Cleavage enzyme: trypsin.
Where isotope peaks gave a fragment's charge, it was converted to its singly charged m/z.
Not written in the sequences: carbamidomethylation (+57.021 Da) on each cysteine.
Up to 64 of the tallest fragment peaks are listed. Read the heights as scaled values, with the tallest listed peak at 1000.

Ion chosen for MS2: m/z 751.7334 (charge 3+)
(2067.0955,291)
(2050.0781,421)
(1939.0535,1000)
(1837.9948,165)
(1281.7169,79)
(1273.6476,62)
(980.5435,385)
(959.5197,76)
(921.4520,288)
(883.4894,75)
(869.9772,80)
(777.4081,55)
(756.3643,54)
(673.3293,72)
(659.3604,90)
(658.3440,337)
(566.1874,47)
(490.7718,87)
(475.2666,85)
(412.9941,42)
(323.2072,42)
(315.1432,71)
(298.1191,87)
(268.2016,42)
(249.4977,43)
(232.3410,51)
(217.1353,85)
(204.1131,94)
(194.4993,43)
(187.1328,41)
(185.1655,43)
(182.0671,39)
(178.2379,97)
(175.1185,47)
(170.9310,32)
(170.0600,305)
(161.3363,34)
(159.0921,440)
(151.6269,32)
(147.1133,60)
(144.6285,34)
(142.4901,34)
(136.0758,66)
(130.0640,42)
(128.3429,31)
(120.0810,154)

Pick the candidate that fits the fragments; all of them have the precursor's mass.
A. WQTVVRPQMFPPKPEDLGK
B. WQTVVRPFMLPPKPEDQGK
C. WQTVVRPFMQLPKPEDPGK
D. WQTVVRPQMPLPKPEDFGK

Which one? A, WQTVVRPQMFPPKPEDLGK. Ion types: b and y; matched: 12 for A, 7 for B, 10 for C and 7 for D.

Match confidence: firm
What each peak is: F immonium 120.0810, y1 147.1133, W immonium 159.0921, b2-NH3 298.1191, b2 315.1432, internal-PPK 323.2072, y9²⁺ 490.7718, y6 658.3440, y15²⁺ 869.9772, y8 883.4894, y9 980.5435, b10 1273.6476, y16 1837.9948, y17 1939.0535, b17 2050.0781, y18 2067.0955